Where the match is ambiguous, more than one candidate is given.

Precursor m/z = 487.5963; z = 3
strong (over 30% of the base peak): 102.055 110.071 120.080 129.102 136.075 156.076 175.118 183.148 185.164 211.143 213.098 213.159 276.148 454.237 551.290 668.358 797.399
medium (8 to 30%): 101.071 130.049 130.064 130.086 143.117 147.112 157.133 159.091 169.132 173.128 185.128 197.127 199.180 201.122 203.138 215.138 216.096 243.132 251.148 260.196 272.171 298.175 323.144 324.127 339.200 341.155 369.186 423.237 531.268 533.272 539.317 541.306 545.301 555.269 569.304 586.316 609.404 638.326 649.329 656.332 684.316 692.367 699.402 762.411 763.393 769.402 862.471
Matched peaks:
156.076 y1 +H
213.098 y2 +G
341.155 y3 +Q
454.237 y4 +L
551.290 y5 +P
276.148 y5^2+
211.143 b2 +IP
539.317 b5 +LSQ
668.358 b6 +E
797.399 b7 +E
323.144 y3-18
324.127 y3-17
183.148 a2
769.402 a7
298.175 int. PLS
339.200 int. PLQ
684.316 int. PLSQEE
101.071 immonium Q
102.055 immonium E
110.071 immonium H
Plausible peptides: {"IPLSQEEIPLQGH": "99%"}
Elemental formula: C65H105N17O21
Precursor mass error: -0.0 ppm
Observed mass: 1459.767 Da
Order not fixed by the main ion series: I1-P2, L3-Q5

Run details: This sample is of Mus musculus origin. The sample: treatment: proximity labeling with Lamp1 bait. The digestion used trypsin. Instrument used: Q Exactive. Fragmentation used: HCD.